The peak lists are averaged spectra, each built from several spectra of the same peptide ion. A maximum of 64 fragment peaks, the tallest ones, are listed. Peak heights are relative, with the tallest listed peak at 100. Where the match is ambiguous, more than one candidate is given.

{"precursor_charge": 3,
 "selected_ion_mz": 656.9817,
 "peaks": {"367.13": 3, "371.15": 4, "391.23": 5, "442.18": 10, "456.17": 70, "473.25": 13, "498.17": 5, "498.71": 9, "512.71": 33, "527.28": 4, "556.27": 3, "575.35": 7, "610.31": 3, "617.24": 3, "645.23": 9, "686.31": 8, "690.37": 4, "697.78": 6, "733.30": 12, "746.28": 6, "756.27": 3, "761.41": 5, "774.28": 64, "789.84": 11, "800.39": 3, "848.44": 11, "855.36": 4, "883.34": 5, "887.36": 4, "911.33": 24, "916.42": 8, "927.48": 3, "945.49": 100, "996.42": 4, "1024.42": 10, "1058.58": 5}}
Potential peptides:
- HGGDMFEHIPSADALMLK [0.99]
Molecular formula: C86H133N23O26S2
Monoisotopic mass: 1967.9234 Da
Annotation: b4 (367.13); internal PSAD (371.15); y3 (391.23); b8++ (456.17); y9++ (473.25); b5 (498.17); b9++ (512.71); y5 (575.35); a6 (617.24); b6 (645.23); y6 (690.37); b13++ (697.78); b14++ (733.30); a7 (746.28); b7-H2O (756.27); y7 (761.41); b7 (774.28); b15++ (789.84); y8 (848.44); b16++ (855.36); a8 (883.34); b8 (911.33); y17++ (916.42); y9-H2O (927.48); y9 (945.49); a9 (996.42); b9 (1024.42); y10 (1058.58)

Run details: This sample is of Zea mays origin. The spectra were recorded with CID fragmentation.